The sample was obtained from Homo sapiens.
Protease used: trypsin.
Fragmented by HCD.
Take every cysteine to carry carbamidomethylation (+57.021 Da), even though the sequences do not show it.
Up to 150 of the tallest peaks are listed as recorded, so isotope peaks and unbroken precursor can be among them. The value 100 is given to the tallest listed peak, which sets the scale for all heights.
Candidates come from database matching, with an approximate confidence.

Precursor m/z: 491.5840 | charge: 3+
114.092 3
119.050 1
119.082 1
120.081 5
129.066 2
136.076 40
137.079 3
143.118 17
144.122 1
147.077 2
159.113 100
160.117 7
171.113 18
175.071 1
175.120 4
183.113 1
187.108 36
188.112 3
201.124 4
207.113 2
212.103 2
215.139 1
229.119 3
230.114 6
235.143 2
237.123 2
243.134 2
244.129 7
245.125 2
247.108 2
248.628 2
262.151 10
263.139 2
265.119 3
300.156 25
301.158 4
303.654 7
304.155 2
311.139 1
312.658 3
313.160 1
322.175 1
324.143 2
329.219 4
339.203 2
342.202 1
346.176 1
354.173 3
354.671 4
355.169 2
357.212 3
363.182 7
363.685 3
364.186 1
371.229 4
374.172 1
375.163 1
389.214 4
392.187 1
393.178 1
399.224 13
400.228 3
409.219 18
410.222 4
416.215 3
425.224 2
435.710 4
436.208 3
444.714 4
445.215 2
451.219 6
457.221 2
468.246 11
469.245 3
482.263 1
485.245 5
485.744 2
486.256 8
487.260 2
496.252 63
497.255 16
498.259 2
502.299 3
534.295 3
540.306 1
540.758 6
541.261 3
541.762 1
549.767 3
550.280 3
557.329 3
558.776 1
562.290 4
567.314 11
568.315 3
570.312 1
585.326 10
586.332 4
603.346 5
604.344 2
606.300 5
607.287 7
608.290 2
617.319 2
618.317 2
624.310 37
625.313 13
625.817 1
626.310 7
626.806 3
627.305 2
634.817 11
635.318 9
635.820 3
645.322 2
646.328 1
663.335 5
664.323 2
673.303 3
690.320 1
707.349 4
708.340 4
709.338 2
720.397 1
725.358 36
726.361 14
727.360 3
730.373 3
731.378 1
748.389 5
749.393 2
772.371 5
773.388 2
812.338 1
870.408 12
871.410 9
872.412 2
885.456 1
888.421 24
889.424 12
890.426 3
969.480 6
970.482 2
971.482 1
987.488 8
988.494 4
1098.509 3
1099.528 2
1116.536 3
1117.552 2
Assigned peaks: y1 +R 175.120, y2 +S 262.151, y3 +F 409.219, y4 +S 496.252, y4²⁺ 248.628, y5 +Q 624.310, y5²⁺ 312.658, y6 +T 725.358, y6²⁺ 363.182, y7 +Y 888.421, y7²⁺ 444.714, y8 +V 987.488, y9 +E 1116.536, b2 +SV 187.108, b3 +G 244.129, b4 +L 357.212, b5 +E 486.256, b6 +V 585.326, b7 +Y 748.389, y2-NH3 245.125, y5-H2O 606.300, y5-NH3 607.287, y5-H2O²⁺ 303.654, y6-H2O 707.349, y6-H2O²⁺ 354.173, y6-NH3²⁺ 354.671, y7-H2O 870.408, y7-H2O²⁺ 435.710, y8-H2O 969.480, y8-H2O²⁺ 485.245, y9-H2O²⁺ 549.767, y11-H2O²⁺ 634.817, b4-H2O 339.203, b5-H2O 468.246, b6-H2O 567.314, b7-H2O 730.373, a2 159.113, a4 329.219, a6 557.329, a7 720.397, internal GL-CO 143.118, internal GL 171.113, internal EV-CO 201.124, internal TQ-H2O 212.103, internal LE-CO 215.139, internal EV 229.119, internal TQ 230.114, internal VY-CO 235.143, internal YT-CO 237.123, internal LE 243.134, internal YT-H2O 247.108, internal VY 263.139, internal YT 265.119, internal GLE 300.156, internal LEV 342.202, internal VYT-H2O 346.176, internal VYT 364.186, internal YTQ 393.178, internal VGLE 399.224, F immonium 120.081, Y immonium 136.076, Y immonium M+1 137.079, internal GL-CO M+1 144.122, a2 M+1 160.117, b2 M+1 188.112, internal GLE M+1 301.158, y5-H2O²⁺ M+1 304.155, y5²⁺ M+1 313.160, y6-NH3²⁺ M+1 355.169, y6²⁺ M+1 363.685, internal VGLE M+1 400.228, y3 M+1 410.222, y7-H2O²⁺ M+1 436.208, y7²⁺ M+1 445.215, b5-H2O M+1 469.245, y8-H2O²⁺ M+1 485.744, b5 M+1 487.260, y4 M+1 497.255, y4 M+2 498.259, b6-H2O M+1 568.315, b6 M+1 586.332, y5-NH3 M+1 608.290, y5 M+1 625.313, y5 M+2 626.310, y11-H2O²⁺ M+1 635.318, y11-H2O²⁺ M+2 635.820, y6 M+1 726.361, y6 M+2 727.360, b7-H2O M+1 731.378, b7 M+1 749.393, y7-H2O M+1 871.410, y7-H2O M+2 872.412, y7 M+1 889.424, y7 M+2 890.426, y8-H2O M+1 970.482, y8-H2O M+2 971.482, y8 M+1 988.494
Peptide: SVGLEVYTQSFSR
Certainty: very high, 99%
Could also be: -
PTMs: none
Molecular formula: C65H101N17O22
Calculated mass: 1471.7307 Da
Intensity explained: 87%
Backbone bonds with an ion: 11 of 12
Protein match: GPI-anchor transamidase component GPAA1 (GPAA1, O43292)
Location: 98-110
Species: Homo sapiens
Precursor neutral mass: 1471.730 Da